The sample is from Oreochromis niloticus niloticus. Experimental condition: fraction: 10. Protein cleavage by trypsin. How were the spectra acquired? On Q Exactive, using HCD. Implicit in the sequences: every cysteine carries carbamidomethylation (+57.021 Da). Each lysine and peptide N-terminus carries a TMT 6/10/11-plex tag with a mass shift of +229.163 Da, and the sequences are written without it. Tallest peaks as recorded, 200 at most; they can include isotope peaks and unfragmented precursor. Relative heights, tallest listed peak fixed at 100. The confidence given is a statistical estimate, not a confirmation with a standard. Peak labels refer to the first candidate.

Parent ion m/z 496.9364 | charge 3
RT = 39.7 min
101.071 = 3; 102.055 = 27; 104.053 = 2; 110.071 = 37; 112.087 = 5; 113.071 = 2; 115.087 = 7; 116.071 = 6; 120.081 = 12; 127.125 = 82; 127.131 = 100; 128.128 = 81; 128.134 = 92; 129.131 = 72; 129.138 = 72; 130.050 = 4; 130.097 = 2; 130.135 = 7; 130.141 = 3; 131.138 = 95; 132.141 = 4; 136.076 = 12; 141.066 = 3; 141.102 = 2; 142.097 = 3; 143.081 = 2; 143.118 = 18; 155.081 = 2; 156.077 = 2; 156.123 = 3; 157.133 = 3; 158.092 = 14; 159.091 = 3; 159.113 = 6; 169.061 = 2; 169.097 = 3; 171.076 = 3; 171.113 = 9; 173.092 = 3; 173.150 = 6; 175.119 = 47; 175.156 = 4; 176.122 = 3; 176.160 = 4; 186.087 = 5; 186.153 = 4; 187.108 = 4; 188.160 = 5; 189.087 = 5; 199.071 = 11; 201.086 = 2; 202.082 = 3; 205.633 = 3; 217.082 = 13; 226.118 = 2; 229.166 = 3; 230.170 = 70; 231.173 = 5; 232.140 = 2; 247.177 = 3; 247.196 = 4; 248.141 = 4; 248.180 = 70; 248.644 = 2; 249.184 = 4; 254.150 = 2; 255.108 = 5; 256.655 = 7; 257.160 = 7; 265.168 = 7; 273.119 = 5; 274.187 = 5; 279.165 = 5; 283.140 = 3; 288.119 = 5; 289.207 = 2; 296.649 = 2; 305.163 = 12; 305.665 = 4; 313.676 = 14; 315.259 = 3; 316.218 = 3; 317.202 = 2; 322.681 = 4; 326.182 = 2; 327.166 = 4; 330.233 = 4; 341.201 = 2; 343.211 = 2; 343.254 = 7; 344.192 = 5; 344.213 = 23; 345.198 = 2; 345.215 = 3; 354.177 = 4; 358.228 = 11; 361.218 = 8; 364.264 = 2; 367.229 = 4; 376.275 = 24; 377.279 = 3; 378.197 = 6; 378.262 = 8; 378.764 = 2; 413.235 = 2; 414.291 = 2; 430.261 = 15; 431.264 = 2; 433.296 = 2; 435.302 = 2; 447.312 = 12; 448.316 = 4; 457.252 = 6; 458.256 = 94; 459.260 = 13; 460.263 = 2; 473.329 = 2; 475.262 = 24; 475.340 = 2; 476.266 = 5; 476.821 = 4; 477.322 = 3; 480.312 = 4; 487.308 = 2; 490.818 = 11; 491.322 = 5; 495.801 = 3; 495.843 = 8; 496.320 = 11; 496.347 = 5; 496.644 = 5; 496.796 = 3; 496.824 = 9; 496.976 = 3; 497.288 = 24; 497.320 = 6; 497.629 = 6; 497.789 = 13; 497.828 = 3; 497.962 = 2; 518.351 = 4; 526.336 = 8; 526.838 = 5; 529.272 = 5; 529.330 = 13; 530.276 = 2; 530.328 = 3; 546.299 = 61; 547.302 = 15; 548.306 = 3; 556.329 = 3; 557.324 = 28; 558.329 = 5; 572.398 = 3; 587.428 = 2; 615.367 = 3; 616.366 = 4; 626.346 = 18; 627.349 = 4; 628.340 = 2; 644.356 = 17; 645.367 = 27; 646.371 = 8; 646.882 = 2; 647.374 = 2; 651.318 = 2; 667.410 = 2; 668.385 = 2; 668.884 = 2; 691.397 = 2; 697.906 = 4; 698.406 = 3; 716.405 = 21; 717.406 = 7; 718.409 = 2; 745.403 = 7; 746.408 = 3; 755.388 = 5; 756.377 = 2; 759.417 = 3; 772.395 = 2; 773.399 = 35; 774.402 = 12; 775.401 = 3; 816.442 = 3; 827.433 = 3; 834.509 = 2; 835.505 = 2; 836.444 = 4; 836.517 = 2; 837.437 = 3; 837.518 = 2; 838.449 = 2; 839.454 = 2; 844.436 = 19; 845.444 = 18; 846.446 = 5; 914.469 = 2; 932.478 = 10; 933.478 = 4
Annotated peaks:
- 175.119: y1
- 274.187: y2
- 361.218: y3
- 475.262: y4
- 546.299: y5
- 645.367: y6
- 716.405: y7
- 932.478: y9
- 344.213: b1
- 458.256: b2
- 557.324: b3
- 644.356: b4
- 773.399: b5
- 844.436: b6
- 158.092: y1-NH3
- 257.160: y2-NH3
- 343.211: y3-H2O
- 344.192: y3-NH3
- 457.252: y4-H2O
- 529.272: y5-NH3
- 628.340: y6-NH3
- 827.433: y8-H2O
- 914.469: y9-H2O
- 626.346: b4-H2O
- 755.388: b5-H2O
- 756.377: b5-NH3
- 316.218: a1
- 430.261: a2
- 529.330: a3
- 745.403: a5
- 816.442: a6
- 143.118: AV-CO internal
- 159.113: VS-CO internal
- 169.097: VS-H2O internal
- 171.113: AV internal
- 173.092: EA-CO internal
- 186.087: AN internal
- 187.108: VS internal
- 189.087: SE-CO internal
- 199.071: SE-H2O internal
- 201.086: EA internal
- 202.082: NS internal
- 217.082: SE internal
- 255.108: ANS-H2O internal
- 273.119: ANS internal
- 288.119: SEA internal
- 102.055: immonium E
- 112.087: immonium R-NH3
- 230.170: cleaved tag
- 127.125: reporter ion
- 127.131: reporter ion
- 128.128: reporter ion
- 128.134: reporter ion
- 129.131: reporter ion
- 129.138: reporter ion
- 130.135: reporter ion
- 130.141: reporter ion
- 131.138: reporter ion
- 132.141: reporter ion 13C
- 176.122: y1 13C
- 231.173: cleaved tag 13C
- 345.198: y3-NH3 13C
- 345.215: b1 13C
- 431.264: a2 13C
- 459.260: b2 13C
- 460.263: b2 13C2
- 476.266: y4 13C
- 530.276: y5-NH3 13C
- 530.328: a3 13C
- 547.302: y5 13C
- 548.306: y5 13C2
- 558.329: b3 13C
- 627.349: b4-H2O 13C
- 646.371: y6 13C
- 647.374: y6 13C2
- 717.406: y7 13C
- 718.409: y7 13C2
- 746.408: a5 13C
- 774.402: b5 13C
- 775.401: b5 13C2
- 845.444: b6 13C
- 846.446: b6 13C2
- 933.478: y9 13C
Plausible peptides:
#1 NNVSEAVANSVR: 0.99
Modified residues: only the fixed ones
Molecular formula: C58[13C]4H106N19[15N]O22
Calculated monoisotopic mass: 1487.7895 Da
Precursor mass error: -1.4 ppm
Explained intensity: 71%
Backbone bonds with an ion: 11 of 11
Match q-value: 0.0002
Observed mass: 1487.787 Da
Stretches of unproven order: none